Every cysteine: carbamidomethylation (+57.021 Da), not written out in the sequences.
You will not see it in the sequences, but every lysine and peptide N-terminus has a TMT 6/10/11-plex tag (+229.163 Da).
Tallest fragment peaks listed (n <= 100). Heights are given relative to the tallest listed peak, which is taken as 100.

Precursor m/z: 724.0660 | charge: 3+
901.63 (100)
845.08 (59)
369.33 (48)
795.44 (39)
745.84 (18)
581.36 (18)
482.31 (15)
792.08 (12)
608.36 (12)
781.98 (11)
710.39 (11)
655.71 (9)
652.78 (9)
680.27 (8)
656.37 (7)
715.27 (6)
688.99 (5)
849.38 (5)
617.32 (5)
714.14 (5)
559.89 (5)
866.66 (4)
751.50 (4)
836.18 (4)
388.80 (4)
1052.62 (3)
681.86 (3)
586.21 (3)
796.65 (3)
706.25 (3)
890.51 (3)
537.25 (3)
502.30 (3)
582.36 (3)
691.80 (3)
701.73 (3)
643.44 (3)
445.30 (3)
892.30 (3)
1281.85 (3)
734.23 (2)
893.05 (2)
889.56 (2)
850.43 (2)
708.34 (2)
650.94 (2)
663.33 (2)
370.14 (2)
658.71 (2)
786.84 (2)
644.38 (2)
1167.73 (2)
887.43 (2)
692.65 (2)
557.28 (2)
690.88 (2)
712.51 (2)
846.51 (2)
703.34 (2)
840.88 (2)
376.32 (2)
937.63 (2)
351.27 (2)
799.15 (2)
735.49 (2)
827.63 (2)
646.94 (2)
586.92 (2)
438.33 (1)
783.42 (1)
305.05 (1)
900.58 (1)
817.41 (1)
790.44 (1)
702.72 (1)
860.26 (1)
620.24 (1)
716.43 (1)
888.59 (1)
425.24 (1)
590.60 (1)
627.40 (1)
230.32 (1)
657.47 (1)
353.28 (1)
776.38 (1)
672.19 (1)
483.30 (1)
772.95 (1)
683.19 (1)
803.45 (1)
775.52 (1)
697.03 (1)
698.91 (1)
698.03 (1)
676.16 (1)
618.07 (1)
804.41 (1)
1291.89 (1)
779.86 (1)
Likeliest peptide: AHVAPALNDDADAVVLPPR
Conf.: near certain
Mods: only the fixed ones | Monoisotopic mass: 2169.1745 Da | Matched intensity: 69% | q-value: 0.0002 | Protein's organism: Paratrimastix pyriformis | Precursor neutral mass: 2169.176 Da | Residues whose order the peaks leave open: A1-V3, P5-A6, P17-R19
Interpreted peaks: 369.33 -> y3+ | 482.31 -> y4+ | 581.36 -> y5+ | 751.50 -> y7+ | 866.66 -> y8+ | 1052.62 -> y10+ | 781.98 -> y15++ | 537.25 -> b3+ | 608.36 -> b4+ | 388.80 -> b6++ | 889.56 -> b7+ | 445.30 -> b7++ | 502.30 -> b8++ | 559.89 -> b9++ | 617.32 -> b10++ | 652.78 -> b11++ | 710.39 -> b12++ | 745.84 -> b13++ | 795.44 -> b14++ | 845.08 -> b15++ | 901.63 -> b16++ | 688.99 -> y13-H2O++ | 370.14 -> y3+ iso1 | 483.30 -> y4+ iso1 | 582.36 -> y5+ iso1

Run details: Sample source (organism): Paratrimastix pyriformis. Sample conditions: material: cells; tmt channels: differential centrifugation subcellular fractions (LOPIT). The digesting enzyme was trypsin. Fragmentation by CID; spectra measured on Orbitrap Fusion. Fragment tolerance: 0.5 m/z.